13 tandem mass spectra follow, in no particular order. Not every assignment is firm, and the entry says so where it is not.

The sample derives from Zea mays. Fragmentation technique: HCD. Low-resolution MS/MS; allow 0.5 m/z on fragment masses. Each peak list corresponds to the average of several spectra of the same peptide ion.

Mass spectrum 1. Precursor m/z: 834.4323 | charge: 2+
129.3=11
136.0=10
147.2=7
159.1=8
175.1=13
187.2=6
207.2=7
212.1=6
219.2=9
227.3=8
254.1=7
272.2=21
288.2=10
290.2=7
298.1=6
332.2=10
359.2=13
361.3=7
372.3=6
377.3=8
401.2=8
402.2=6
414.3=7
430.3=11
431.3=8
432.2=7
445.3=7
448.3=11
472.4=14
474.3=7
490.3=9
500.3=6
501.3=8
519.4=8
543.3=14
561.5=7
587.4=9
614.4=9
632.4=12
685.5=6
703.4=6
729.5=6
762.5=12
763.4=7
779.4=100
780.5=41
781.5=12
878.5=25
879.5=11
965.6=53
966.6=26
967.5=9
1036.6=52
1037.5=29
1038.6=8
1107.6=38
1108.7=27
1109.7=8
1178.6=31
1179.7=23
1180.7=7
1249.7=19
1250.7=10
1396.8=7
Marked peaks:
y1 +R	175.1
y2 +L	288.2
y3 +C(cam)	448.3
y6 +PSF	779.4
y7 +V	878.5
y8 +S	965.6
y9 +A	1036.6
y10 +A	1107.6
y11 +A	1178.6
y12 +A	1249.7
y13 +F	1396.8
b2 +SA	159.1
b3 +I	272.2
b5 +FA	490.3
b6 +A	561.5
b7 +A	632.4
b8 +A	703.4
y3-H2O	430.3
y8-H2O 2+	474.3
b3-H2O	254.1
b4-H2O	401.2
b5-H2O	472.4
b6-H2O	543.3
b7-H2O	614.4
b8-H2O	685.5
y6-NH3 or a9	762.5
y6 isotope	780.5
y7 isotope	879.5
y8 isotope	966.6
y9 isotope	1037.5
y10 isotope	1108.7
y11 isotope	1179.7
y12 isotope	1250.7
What it could be: {"SAIFAAAASVPSFC(cam)LR": "99%"}
PTMs: carbamidomethylation on C14 | Calculated monoisotopic mass: 1666.8501 Da | Bond coverage: 12 of 15

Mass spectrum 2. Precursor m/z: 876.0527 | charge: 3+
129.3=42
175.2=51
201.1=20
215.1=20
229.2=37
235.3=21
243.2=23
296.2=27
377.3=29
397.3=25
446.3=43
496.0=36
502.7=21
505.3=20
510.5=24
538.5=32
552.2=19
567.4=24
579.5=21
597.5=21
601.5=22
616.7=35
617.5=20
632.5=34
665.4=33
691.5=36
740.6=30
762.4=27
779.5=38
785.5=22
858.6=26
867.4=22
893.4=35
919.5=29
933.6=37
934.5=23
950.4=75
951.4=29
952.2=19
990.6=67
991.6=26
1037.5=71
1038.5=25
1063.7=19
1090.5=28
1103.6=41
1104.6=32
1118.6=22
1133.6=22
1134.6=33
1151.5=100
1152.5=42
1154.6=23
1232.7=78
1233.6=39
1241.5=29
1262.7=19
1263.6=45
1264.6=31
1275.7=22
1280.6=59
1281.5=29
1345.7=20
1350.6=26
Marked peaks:
y1 +R	175.2
y3 +SD	377.3
y4 +Q	505.3
y5 +C(cam)	665.4
y6 +N	779.5
y7 +N	893.4
y8 +G	950.4
y9 +S	1037.5
y10 +N(deam)	1152.5
b2 +VE	229.2
b4 +AP	397.3
b8	919.5
b9 +A	990.6
b9 2+	496.0
b10 +L	1103.6
b11 +E	1232.7
b11 2+	616.7
b12 +I	1345.7
b16 2+	867.4
b16-H2O 2+	858.6
a2	201.1
y13 2+ or a7	762.4
y8 isotope	951.4
b9 isotope	991.6
y9 isotope	1038.5
b10 isotope	1104.6
b11 isotope	1233.6
What it could be: {"VEAPHQQEALEIEN(deam)SGNNC(cam)QSDR": "90%", "VEAPHQQEALEIENSGN(deam)NC(cam)QSDR": "5%"}
The fragments leave the site open.
PTMs: deamidation on N14 and carbamidomethylation on C19 | Calculated monoisotopic mass: 2625.1361 Da | Bond coverage: 16 of 22

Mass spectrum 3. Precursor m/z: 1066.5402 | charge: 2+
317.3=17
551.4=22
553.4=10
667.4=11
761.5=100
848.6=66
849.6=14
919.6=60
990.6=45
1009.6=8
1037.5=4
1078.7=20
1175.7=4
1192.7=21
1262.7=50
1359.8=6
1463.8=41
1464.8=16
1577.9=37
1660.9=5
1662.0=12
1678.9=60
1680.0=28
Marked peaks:
y3 +AAR	317.3
y5 +YA	551.4
y7 +PL	761.5
y8 +S	848.6
y9 +A	919.6
y10 +A	990.6
y13 +ANS	1262.7
y15 +SN	1463.8
y16 +N	1577.9
y17 +T	1678.9
y14-NH3	1359.8
y17-H2O	1660.9
y17-NH3	1662.0
b11-H2O	1037.5
y8 isotope	849.6
y15 isotope	1464.8
y17 isotope	1680.0
What it could be: {"SVPAVTNSNANSAASPLYAAAR": "90%"}
PTMs: none | Calculated monoisotopic mass: 2131.0658 Da | Bond coverage: 10 of 21

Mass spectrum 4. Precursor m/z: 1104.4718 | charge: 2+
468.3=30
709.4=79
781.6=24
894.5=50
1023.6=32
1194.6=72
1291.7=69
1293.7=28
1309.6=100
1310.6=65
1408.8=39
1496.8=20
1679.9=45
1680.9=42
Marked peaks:
y4	468.3
y7 +GSP	709.4
y9 +NA	894.5
y10 +E	1023.6
y12 +GN	1194.6
y13 +D	1309.6
y14 +V	1408.8
y17 +PSS	1679.9
y13 isotope	1310.6
y17 isotope	1680.9
What it could be: {"SYYDPSSVDGNENAGSPAYSK": "90%"}
PTMs: none | Calculated monoisotopic mass: 2206.9291 Da | Bond coverage: 8 of 20

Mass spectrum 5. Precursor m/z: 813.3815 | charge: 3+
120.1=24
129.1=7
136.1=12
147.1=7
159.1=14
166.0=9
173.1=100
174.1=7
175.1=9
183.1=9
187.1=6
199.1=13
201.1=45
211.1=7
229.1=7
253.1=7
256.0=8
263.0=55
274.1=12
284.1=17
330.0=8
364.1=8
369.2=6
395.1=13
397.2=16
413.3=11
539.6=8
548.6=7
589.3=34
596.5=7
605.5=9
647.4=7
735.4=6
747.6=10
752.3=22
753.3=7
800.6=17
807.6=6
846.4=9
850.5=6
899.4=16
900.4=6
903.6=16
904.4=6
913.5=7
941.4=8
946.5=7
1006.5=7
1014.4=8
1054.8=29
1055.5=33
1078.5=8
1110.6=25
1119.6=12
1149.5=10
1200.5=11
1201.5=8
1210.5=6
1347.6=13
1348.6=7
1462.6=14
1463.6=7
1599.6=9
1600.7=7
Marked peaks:
y1 +R	175.1
y2 +V	274.1
y5 +GEE	589.3
y6 +Y	752.3
y7 +F	899.4
y8 +D	1014.4
y10 +GE	1200.5
y11 +F	1347.6
y12 +N(deam)	1462.6
y13 +H	1599.6
y13 2+	800.6
y15 2+ +LL	913.5
y16 2+ +W	1006.5
y17 2+ +P	1054.8
y18 2+ +E	1119.6
b2 +TV	201.1
b3 +E	330.0
y18-H2O 2+	1110.6
b2-H2O	183.1
a2	173.1
precursor-H2O 3+	807.6
imm. F	120.1
imm. Y	136.1
imm. W	159.1
y6 isotope	753.3
y7 isotope	900.4
y10 isotope	1201.5
y11 isotope	1348.6
y12 isotope	1463.6
y13 isotope	1600.7
What it could be: {"TVEPWLLHN(deam)FGEDFYGEEVR": "99%"}
PTMs: deamidation on N9 | Calculated monoisotopic mass: 2437.1226 Da | Bond coverage: 14 of 19

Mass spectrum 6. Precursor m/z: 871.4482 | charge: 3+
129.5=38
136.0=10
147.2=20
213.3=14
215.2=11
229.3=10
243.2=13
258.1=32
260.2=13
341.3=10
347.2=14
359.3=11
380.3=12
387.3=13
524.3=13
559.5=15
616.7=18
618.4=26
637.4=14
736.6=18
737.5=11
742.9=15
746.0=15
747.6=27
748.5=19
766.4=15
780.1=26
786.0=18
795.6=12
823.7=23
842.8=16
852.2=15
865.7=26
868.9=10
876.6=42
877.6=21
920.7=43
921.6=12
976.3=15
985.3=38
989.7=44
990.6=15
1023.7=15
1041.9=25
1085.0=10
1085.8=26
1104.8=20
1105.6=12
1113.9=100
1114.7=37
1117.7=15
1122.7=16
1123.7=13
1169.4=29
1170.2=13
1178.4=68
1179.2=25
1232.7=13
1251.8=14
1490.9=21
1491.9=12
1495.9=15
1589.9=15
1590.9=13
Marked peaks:
y1 +K	147.2
y2 +I	260.2
y3 +S	347.2
y6 +GTL	618.4
y7 +E	747.6
y8 +E	876.6
y9 +L	989.7
y10 +K	1117.7
y10 2+	559.5
y11 +D	1232.7
y13 +EE	1490.9
y13 2+	746.0
y14 +V	1589.9
y14 2+	795.6
y15 2+ +L	852.2
y16 2+ +H	920.7
y17 2+ +E	985.3
y18 2+ +I	1041.9
y19 2+ +S	1085.0
y20 2+ +G	1113.9
y20 3+	742.9
y21 2+ +E	1178.4
y21 3+	786.0
y22 3+ +L	823.7
b3 +SGL	258.1
b4 +E	387.3
b10	1023.7
b11 +V	1122.7
b12 +E	1251.8
b14 +ED	1495.9
b16 2+ +KL	868.9
y21-H2O 2+	1169.4
a4	359.3
y20-H2O 2+ or b11-H2O	1104.8
precursor-H2O 3+	865.7
y8 isotope	877.6
y9 isotope	990.6
b11 isotope	1123.7
y13 isotope	1491.9
y14 isotope	1590.9
What it could be: {"SGLEGSIEHLVEEDKLEEGTLSIK": "99%"}
PTMs: none | Calculated monoisotopic mass: 2611.3229 Da | Bond coverage: 20 of 23

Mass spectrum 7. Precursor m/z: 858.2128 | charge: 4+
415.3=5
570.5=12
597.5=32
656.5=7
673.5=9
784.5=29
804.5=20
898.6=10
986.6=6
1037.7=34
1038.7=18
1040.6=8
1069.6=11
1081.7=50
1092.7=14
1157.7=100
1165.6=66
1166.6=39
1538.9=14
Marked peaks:
y11	1157.7
y14 +PFH	1538.9
b9	1037.7
y11-H2O 2+	570.5
b5-H2O	597.5
b9 isotope	1038.7
What it could be: {"RLPFTPPPMAPPGQLYQPFHPPPSPLPPSLR": "60%", "anything else": "40%"}

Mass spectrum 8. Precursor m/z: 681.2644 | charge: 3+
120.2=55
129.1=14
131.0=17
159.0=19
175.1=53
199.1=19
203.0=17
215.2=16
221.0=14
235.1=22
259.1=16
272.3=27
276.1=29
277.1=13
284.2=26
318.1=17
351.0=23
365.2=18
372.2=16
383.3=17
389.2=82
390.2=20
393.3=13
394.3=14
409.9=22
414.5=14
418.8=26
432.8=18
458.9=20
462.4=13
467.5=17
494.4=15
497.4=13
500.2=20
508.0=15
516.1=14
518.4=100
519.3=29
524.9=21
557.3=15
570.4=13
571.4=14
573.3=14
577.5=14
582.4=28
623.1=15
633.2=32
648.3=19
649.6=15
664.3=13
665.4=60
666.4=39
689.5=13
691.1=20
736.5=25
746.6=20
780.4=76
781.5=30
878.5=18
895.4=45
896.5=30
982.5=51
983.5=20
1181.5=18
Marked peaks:
y1 +R	175.1
y2 +T	276.1
y3 +L	389.2
y4 +E	518.4
y5 +F	665.4
y6 +D	780.4
y7 +D	895.4
y8 +S	982.5
b2 +SA	159.0
b4 +SH	383.3
b12 2+	689.5
y3-NH3	372.2
b4-H2O	365.2
b6-H2O	633.2
a2	131.0
imm. F	120.2
y3 isotope	390.2
y4 isotope	519.3
y6 isotope	781.5
y7 isotope	896.5
y8 isotope	983.5
What it could be: {"SASHTS(ph)LS(ph)ESDDFELTR": "40%", "SAS(ph)HTSLS(ph)ESDDFELTR": "15%", "SASHT(ph)SLS(ph)ESDDFELTR": "15%", "SAS(ph)HTS(ph)LSESDDFELTR": "5%", "anything else": "25%"}
The fragments leave the site open.

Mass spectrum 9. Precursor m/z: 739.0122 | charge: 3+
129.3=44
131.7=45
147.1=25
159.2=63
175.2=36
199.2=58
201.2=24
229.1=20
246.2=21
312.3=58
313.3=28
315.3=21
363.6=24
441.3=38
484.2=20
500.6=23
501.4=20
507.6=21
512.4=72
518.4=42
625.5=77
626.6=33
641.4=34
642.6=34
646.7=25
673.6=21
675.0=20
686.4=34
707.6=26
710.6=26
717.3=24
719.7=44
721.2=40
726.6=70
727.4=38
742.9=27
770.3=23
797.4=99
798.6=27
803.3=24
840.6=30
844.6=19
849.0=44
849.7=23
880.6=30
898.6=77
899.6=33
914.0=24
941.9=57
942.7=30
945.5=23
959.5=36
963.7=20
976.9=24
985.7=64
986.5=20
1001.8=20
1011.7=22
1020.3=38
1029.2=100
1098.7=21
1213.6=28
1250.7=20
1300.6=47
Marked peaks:
y1 +R	175.2
y2 +H	312.3
y3 +E	441.3
y4 +A	512.4
y5 +L	625.5
y6 +T	726.6
y7 +A	797.4
y8 +T	898.6
y9 +L	1011.7
y10 +S	1098.7
y11 +D	1213.6
y12 +S	1300.6
y13 2+ +H	719.7
y14 2+ +T	770.3
y16 2+ +AS	849.0
y18 2+ +GE	941.9
y19 2+ +S	985.7
y20 2+ +S	1029.2
y20 3+	686.4
b2 +SA	159.2
b3 +S	246.2
y5 isotope	626.6
y6 isotope	727.4
y7 isotope	798.6
y8 isotope	899.6
What it could be: {"SASSGEASTHSDSLTATLAEHR": "99%"}
PTMs: none | Calculated monoisotopic mass: 2214.0149 Da | Bond coverage: 18 of 21

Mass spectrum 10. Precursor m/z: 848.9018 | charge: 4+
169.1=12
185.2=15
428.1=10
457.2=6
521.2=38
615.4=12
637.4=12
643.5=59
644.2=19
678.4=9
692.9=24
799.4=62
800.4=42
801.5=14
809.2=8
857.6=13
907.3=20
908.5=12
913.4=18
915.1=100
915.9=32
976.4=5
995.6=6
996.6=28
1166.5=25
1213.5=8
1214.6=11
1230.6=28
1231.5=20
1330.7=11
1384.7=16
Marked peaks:
y5	637.4
y7 +IY	913.4
y11	1330.7
b4	457.2
b8	907.3
b11 +HVA	1214.6
b12 2+ +A	643.5
b13 +V	1384.7
b13 2+	692.9
b17 2+	857.6
b18 2+ +D	915.1
b19 2+ +Y	996.6
y10-H2O	1213.5
a2	185.2
b8 isotope	908.5
What it could be: {"VIEDHEIAHVAAVSAGNDYAVGNM(ox)IYDAFQ(deam)R": "45%", "VIEDHEIAHVAAVSAGNDYAVGN(deam)M(ox)IYDAFQR": "40%", "anything else": "15%"}
The fragments leave the site open.

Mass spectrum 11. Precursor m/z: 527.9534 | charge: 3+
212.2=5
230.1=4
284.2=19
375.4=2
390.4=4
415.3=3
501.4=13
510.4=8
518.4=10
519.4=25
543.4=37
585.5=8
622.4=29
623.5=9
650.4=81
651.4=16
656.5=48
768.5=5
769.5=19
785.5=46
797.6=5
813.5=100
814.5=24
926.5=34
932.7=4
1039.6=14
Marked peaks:
y5	543.4
y6 +L	656.5
y7 +I	769.5
y8 +Y	932.7
b4	519.4
b5 +M	650.4
b6 +Y	813.5
b7 +I	926.5
b8 +L	1039.6
b3-NH3	415.3
b4-H2O	501.4
a5	622.4
b5 isotope	651.4
b6 isotope	814.5
What it could be: {"RQFSMYILLPDAK": "90%"}
PTMs: none | Calculated monoisotopic mass: 1580.8385 Da | Bond coverage: 5 of 12

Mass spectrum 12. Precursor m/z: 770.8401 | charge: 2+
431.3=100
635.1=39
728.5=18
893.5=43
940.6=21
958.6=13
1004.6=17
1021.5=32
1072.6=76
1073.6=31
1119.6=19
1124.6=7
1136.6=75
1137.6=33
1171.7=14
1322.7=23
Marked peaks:
y4	431.3
y8	893.5
y9 +Q	1021.5
y10 +D	1136.6
y12 +SV	1322.7
y7-H2O	728.5
y9-NH3	1004.6
y10-NH3	1119.6
y10 isotope	1137.6
What it could be: {"SMSVDQM(ox)ESVAQGR": "90%"}
PTMs: oxidation on M7 | Calculated monoisotopic mass: 1539.6657 Da | Bond coverage: 5 of 13

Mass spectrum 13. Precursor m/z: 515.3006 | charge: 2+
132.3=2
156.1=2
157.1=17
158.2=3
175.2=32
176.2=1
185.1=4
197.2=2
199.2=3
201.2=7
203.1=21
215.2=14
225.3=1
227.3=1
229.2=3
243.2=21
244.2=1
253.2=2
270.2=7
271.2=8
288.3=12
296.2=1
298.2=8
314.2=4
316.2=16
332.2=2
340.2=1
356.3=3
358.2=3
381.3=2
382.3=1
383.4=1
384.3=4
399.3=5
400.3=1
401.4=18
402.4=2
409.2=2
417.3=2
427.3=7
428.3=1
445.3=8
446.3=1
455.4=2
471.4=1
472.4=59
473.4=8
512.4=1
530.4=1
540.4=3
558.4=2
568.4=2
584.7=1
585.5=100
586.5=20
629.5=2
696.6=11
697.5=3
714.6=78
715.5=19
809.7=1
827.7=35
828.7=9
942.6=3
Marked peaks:
y3 +LIR	401.4
y4 +A	472.4
y5 +L	585.5
y6 +E	714.6
y7 +L	827.7
y8 +D	942.6
b2 +SD	203.1
b3 +L	316.2
b4 +E	445.3
b5 +L	558.4
y2-H2O	270.2
y2-NH3	271.2
y3-NH3	384.3
y4-NH3	455.4
y5-NH3	568.4
y6-H2O	696.6
b2-H2O	185.1
b3-H2O	298.2
b4-H2O	427.3
b5-H2O	540.4
a4	417.3
y1 or a2	175.2
y2 or a3	288.3
y3 isotope	402.4
b4-H2O isotope	428.3
b4 isotope	446.3
y4 isotope	473.4
y5 isotope	586.5
y6 isotope	715.5
y7 isotope	828.7
What it could be: {"SDLELALIR": "99%"}
PTMs: none | Calculated monoisotopic mass: 1028.5866 Da | Bond coverage: 6 of 8